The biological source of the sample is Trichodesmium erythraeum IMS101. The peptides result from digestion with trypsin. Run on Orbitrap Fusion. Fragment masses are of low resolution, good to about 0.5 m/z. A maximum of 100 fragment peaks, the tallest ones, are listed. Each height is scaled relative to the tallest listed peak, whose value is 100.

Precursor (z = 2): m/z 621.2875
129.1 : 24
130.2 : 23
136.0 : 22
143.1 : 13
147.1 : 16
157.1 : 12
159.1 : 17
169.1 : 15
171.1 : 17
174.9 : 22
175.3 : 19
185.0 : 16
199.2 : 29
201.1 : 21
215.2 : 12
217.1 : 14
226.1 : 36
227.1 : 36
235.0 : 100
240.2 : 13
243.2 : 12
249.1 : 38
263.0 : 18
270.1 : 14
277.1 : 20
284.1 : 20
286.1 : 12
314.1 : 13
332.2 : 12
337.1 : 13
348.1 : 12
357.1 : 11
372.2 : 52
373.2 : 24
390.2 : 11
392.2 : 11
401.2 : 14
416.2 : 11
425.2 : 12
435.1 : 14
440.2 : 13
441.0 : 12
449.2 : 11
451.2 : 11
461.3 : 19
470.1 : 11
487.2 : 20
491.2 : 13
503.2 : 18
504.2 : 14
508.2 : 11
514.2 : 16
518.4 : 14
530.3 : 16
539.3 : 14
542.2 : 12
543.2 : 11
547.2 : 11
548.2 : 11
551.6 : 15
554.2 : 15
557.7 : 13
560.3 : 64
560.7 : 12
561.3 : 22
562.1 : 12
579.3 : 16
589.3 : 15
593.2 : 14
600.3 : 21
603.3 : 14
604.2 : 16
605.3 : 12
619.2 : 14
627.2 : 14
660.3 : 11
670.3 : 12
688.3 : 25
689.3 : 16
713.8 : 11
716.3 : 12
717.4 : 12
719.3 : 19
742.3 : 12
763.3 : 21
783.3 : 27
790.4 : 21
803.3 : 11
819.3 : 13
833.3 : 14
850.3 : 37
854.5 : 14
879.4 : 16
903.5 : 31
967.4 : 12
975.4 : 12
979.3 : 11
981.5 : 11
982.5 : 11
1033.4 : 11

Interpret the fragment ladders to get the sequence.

The precursor ion (m/z 621.2875, charge 2+) has a neutral mass of 1240.560 Da.

For the y series, read from the C-terminus and start from water plus a proton (19.018):
y1 147.1: +128.1 = K/Q
y3 372.2: +225.1 = tentatively K/Q + P, order unknown
y4 487.2: +115.0 = D
y5 600.3: +113.1 = L/I
y6 763.3: +163.0 = Y
y7 850.3: +87.0 = S
y8 979.3: +129.0 = E
From the final y ion to the whole peptide (MH+): 262.3 = tentatively D + F, or D + M(+15.99), or M + M, or V + Y, order unknown

b ladder as read from the N-terminus, with a proton (1.007) as the base:
b2 263.0: +262.0 = tentatively D + F, or D + M(+15.99), or M + M, or V + Y, order unknown
b(n) 967.4: +704.4 = unidentified residues
Beyond the last b ion, up to the whole peptide (MH+, less water): 256.2 = maybe K/Q + K/Q

Across the two ladders, b 967.4 to the complement of y 372.2: 97.0 = P
Across the two ladders, b 967.4 to the complement of y 147.1: 128.1 = K/Q

These singly charged ions give only part of the sequence: [gap 262.0]ESYLDP(K/Q)(K/Q). Mass does not tell L from I, so L stands for either.

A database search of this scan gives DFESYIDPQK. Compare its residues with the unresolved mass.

DF weighs 262.095, for the gap of 262.0.
Its calculated mass is 1240.561 Da, and the precursor gives 1240.560.

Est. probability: 99%
Fragment ions: Y immonium at 136.0 | y1 at 147.1 | a2 at 235.0 | b2 at 263.0 | y3 at 372.2 | y4-NH3 at 470.1 | y4 at 487.2 | y5 at 600.3 | y6 at 763.3 | y7-NH3 at 833.3 | y7 at 850.3 | b8 at 967.4 | y8 at 979.3